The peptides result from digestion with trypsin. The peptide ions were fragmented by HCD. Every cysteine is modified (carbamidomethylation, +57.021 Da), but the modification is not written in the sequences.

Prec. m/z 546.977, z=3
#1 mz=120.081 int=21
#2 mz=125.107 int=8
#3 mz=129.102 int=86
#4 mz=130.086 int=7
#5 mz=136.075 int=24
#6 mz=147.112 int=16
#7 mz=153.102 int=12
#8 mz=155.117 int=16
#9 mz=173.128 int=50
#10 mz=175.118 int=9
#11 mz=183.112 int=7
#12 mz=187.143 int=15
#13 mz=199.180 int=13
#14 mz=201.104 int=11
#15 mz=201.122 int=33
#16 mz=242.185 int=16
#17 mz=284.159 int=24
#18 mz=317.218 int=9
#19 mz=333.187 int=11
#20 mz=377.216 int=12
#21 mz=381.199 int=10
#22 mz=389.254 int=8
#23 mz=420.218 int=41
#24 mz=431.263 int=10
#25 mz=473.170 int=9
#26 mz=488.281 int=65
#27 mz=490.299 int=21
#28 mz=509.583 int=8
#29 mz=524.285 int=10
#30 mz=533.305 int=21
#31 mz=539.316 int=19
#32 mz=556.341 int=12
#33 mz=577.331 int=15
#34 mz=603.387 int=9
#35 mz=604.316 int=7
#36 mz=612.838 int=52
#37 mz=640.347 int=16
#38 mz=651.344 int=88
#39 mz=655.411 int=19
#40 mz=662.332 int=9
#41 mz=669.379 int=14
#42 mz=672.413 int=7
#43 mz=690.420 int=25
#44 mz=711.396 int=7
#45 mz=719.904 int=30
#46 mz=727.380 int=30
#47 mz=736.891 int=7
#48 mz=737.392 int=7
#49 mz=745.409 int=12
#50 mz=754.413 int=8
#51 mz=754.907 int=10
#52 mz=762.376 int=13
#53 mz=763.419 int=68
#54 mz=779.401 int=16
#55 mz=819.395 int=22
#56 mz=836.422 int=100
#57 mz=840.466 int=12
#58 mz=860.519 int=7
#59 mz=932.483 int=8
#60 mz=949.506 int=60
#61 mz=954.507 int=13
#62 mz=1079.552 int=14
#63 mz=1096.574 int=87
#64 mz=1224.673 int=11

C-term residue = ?
K, that is, lysine.

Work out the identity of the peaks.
{"147.112": "y(1) +K", "317.218": "y(3) +GL", "431.263": "y(4) +N", "488.281": "y(5) +G", "651.344": "y(6) +Y", "779.401": "y(7) +Q", "836.422": "y(8) +G", "949.506": "y(9) +I", "1096.574": "y(10) +F", "1224.673": "y(11) +K", "612.838": "y(11)(2+)", "669.379": "y(12)(2+) +L", "719.904": "y(13)(2+) +T", "763.419": "y(14)(2+) +S", "201.122": "b(2) +LS", "690.420": "b(6)", "860.519": "b(8) +IG", "129.102": "y(1)-H2O", "130.086": "y(1)-NH3", "242.185": "y(2)-H2O", "762.376": "y(7)-NH3", "819.395": "y(8)-NH3", "932.483": "y(9)-NH3", "1079.552": "y(10)-NH3", "711.396": "y(13)-NH3(2+)", "754.413": "y(14)-H2O(2+)", "754.907": "y(14)-NH3(2+)", "183.112": "b(2)-H2O", "284.159": "b(3)-H2O", "173.128": "a(2)", "389.254": "LKF internal", "490.299": "TLKF internal", "120.081": "F immonium", "136.075": "Y immonium"}

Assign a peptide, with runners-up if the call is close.
1. LSTLKFIGQYGNGLK - 0.99

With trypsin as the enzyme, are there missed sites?
1 altogether: after K5.